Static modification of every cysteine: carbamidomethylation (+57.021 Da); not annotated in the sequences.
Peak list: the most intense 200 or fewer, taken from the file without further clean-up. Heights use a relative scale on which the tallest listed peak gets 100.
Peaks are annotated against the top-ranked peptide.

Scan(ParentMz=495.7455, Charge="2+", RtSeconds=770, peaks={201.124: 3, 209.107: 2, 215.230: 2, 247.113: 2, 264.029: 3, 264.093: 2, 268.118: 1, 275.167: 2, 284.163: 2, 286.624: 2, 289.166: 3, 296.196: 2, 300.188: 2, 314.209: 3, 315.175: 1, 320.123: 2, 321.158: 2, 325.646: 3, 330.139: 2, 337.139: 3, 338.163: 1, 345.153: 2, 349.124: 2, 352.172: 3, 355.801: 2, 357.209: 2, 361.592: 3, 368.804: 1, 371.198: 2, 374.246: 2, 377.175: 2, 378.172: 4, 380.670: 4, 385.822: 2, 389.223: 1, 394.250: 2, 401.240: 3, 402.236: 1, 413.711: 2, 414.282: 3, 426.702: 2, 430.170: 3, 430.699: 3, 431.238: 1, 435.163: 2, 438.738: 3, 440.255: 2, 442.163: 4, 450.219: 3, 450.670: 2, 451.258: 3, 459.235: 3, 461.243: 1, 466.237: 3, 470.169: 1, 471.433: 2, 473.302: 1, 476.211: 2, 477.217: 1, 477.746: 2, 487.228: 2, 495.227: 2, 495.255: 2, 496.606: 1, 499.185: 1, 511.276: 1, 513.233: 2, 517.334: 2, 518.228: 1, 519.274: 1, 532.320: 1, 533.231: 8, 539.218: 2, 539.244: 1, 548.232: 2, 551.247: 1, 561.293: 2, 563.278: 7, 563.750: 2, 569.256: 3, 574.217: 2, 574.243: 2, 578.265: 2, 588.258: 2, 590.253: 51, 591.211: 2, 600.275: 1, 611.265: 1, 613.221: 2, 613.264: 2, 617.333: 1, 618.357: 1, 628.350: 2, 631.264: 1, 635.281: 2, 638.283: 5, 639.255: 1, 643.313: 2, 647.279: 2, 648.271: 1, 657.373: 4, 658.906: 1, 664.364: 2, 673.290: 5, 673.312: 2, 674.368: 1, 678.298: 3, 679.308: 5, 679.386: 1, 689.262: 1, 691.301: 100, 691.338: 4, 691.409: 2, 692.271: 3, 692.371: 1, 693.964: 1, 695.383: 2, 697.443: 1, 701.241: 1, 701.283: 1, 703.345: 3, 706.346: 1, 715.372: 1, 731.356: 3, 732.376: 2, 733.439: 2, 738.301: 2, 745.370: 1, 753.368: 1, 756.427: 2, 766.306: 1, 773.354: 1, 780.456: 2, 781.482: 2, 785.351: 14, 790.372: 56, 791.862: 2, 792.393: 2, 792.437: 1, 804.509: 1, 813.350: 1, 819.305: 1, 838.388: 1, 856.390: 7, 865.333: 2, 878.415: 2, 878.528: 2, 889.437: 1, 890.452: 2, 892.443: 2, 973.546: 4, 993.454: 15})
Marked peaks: 476.211 y4 | 533.231 y5 | 590.253 y6 | 691.301 y7 | 790.372 y8 | 201.124 b2 | 401.240 b4 | 330.139 y3-NH3 | 286.624 y6-H2O++ | 673.290 y7-H2O | 440.255 b5-H2O | 487.228 parent-NH3++ | 296.196 LVT-H2O internal | 314.209 LVT internal | 477.217 y4 isotope
Call: SLVTGGEDGR, firm, 99%
PTMs: none | Formula: C39H67N13O17 | Theoretical neutral mass: 989.4778 Da | Precursor error: -1.4 ppm | Share of listed intensity explained: 44% | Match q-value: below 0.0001 | Species: Brucella abortus | Measured neutral mass: 989.476 Da

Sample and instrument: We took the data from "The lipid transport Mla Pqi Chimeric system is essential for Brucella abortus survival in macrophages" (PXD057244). Source species: Brucella abortus. Conditions of this sample: material: cell lysate; extract: Strep-tag affinity pull-down of MpcA (MagStrep XT beads). Digestion was done with trypsin. Instrument used: timsTOF Pro.